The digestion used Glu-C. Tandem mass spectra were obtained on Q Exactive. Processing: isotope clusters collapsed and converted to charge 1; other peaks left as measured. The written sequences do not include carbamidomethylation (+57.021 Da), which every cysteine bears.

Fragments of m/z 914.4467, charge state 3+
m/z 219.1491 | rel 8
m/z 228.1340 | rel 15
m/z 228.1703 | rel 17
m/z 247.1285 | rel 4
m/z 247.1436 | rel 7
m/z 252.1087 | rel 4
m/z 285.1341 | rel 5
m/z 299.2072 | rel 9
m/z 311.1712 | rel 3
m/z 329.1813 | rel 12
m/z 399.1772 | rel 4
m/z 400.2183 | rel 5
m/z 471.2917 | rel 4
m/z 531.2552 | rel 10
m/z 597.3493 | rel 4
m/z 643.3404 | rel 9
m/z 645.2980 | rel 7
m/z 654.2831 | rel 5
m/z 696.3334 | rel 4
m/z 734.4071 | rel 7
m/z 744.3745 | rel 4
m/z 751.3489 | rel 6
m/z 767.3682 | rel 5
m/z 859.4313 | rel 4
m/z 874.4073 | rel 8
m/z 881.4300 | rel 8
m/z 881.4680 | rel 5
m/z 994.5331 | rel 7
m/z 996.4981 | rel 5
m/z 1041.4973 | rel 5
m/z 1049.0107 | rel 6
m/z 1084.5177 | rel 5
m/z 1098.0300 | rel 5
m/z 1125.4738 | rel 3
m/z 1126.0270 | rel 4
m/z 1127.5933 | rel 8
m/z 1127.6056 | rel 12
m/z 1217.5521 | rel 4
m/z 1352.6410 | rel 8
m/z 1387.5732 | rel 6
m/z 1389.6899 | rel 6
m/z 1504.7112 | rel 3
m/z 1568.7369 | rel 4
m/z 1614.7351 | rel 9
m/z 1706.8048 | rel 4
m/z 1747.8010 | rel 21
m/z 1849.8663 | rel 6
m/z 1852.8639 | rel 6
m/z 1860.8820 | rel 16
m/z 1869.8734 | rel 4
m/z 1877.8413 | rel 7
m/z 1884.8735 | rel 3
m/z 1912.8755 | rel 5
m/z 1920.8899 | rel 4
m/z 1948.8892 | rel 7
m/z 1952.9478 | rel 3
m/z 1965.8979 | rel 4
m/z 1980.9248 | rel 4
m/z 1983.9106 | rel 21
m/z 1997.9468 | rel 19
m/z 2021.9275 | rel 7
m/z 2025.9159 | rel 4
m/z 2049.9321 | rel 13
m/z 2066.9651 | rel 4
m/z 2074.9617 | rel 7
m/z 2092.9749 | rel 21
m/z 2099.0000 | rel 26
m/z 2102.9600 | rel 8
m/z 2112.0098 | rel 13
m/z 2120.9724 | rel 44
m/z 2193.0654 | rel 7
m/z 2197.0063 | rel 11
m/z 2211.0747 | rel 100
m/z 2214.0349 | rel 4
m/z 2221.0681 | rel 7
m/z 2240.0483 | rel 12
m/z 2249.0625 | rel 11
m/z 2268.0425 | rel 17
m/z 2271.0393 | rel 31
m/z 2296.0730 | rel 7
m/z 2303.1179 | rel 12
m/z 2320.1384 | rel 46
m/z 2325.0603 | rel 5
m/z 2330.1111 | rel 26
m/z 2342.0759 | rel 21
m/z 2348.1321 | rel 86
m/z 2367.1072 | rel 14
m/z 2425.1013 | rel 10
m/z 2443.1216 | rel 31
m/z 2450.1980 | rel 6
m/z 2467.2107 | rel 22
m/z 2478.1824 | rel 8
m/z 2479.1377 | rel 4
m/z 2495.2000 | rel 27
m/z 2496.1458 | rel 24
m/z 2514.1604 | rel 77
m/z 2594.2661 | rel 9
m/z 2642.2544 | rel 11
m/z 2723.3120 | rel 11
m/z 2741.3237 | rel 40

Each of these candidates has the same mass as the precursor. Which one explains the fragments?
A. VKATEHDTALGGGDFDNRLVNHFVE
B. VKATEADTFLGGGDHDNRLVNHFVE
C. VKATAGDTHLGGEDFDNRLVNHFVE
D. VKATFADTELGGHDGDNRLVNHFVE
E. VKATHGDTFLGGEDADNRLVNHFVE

The answer is VKATAGDTHLGGEDFDNRLVNHFVE, option C.

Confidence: 99%
Annotation: 219.1491 internal FV-CO | 228.1340 internal LGG | 228.1703 b2 | 247.1285 y2 | 247.1436 internal FV | 252.1087 internal NH | 285.1341 internal HF | 299.2072 b3 | 399.1772 internal NHF | 471.2917 b5 | 531.2552 y4 | 643.3404 b7 | 645.2980 y5 | 874.4073 y15++ | 994.5331 b10 | 1049.0107 b20++ | 1127.5933 y9 | 1352.6410 b14 | 1389.6899 y11 | 1504.7112 y12 | 1614.7351 b16 | 1747.8010 y15 | 1860.8820 y16 | 1884.8735 b18 | 1980.9248 b19-NH3 | 1997.9468 b19 | 2099.0000 y18 | 2193.0654 b21-H2O | 2197.0063 y19-NH3 | 2211.0747 b21 | 2214.0349 y19 | 2271.0393 y20 | 2320.1384 a22 | 2325.0603 y21-NH3 | 2330.1111 b22-H2O | 2342.0759 y21 | 2348.1321 b22 | 2425.1013 y22-H2O | 2443.1216 y22 | 2467.2107 a23 | 2478.1824 b23-NH3 | 2495.2000 b23 | 2496.1458 y23-H2O | 2514.1604 y23 | 2594.2661 b24 | 2642.2544 y24 | 2741.3237 prec